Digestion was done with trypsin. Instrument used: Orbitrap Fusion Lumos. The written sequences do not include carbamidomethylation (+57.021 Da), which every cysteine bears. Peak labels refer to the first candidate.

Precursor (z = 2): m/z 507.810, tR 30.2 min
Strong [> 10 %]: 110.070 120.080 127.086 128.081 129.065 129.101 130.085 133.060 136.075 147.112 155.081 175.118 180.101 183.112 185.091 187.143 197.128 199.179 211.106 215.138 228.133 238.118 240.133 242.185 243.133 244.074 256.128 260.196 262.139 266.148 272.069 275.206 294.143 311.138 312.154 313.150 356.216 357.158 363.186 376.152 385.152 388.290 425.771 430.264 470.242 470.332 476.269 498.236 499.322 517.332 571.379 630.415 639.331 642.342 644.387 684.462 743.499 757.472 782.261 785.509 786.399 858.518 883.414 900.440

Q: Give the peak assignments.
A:
129.101 y1-H2O
147.112 y1
129.065 b2
470.332 y4
571.379 y5
130.085 y1-NH3
684.462 y6
785.509 y7
242.185 y2-H2O
260.196 y2
313.150 b4-H2O
642.342 b7

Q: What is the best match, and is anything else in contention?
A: GATTITPILK 99%
Apparently also in the isolation window: LNFYITDK (2+), giving b2 228.133, y2 262.139, y3 363.186, y4 476.269, y5 639.331, y6 786.399, y7 900.440